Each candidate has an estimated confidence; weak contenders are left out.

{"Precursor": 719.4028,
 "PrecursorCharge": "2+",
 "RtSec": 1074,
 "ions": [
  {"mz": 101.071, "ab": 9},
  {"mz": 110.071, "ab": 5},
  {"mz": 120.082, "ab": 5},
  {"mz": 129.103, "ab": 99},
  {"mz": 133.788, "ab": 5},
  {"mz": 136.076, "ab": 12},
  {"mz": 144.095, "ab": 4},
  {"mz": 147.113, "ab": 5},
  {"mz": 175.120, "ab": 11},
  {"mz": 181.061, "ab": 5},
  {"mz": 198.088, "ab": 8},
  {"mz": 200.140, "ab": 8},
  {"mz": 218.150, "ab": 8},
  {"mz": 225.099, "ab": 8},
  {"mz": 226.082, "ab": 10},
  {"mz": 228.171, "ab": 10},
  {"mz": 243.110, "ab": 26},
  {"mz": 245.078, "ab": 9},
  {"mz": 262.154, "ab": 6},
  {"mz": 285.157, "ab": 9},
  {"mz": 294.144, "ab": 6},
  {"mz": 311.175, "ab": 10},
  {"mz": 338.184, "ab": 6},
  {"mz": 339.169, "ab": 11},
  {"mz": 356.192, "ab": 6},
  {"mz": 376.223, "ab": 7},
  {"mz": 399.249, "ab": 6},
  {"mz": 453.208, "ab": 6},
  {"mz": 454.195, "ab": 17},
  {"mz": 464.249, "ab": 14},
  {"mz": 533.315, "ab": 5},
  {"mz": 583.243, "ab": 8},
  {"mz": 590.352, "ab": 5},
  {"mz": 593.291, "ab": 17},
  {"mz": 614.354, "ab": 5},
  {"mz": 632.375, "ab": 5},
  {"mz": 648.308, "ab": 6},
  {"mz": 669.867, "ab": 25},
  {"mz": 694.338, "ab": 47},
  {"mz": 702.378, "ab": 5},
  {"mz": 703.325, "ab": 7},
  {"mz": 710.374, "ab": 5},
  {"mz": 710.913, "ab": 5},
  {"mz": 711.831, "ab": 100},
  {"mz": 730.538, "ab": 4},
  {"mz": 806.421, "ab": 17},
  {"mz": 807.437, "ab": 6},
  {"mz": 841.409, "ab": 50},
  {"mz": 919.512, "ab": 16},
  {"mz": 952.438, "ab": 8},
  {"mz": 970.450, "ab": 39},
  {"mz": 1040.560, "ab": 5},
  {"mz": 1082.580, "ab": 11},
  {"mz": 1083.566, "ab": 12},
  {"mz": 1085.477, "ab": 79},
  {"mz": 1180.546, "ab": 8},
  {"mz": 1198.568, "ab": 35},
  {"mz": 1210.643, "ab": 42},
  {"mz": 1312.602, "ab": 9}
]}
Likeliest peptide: VKGAYLSETLSAAK (prob. 99%)
Modifications: none
Formula: C64H108N16O21
Protein: NADH-quinone oxidoreductase (DEACI_0889, A0A8S0WHH3)
Species: Acididesulfobacillus acetoxydans
Order not shown by the fragments: G3-A4, S7-E8, T9-L10, S11-A12
Labelled peaks: 129.103 [y1-H2O], 1210.643 [y12], 669.867 [y13(2+)], 806.421 [y8], 919.512 [y9], 136.076 [immonium Y], 1082.580 [y10], 228.171 [b2], 218.150 [y2], 200.140 [y2-H2O], 376.223 [y4], 590.352 [y6], 702.378 [b7-NH3], 632.375 [b6], 147.113 [y1]

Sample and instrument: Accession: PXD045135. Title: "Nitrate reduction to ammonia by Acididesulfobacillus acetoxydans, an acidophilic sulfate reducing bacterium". Species sampled: Acididesulfobacillus acetoxydans. The sample: strain: DSM 29876; material: cells; medium: anoxic basal medium with glycerol and yeast extract; time: mid-exponential phase; treatment: nitrate as electron acceptor (20 mM nitrate). The protein sample was treated with trypsin for digestion. Fragmentation: HCD; instrument: Orbitrap Exploris 480.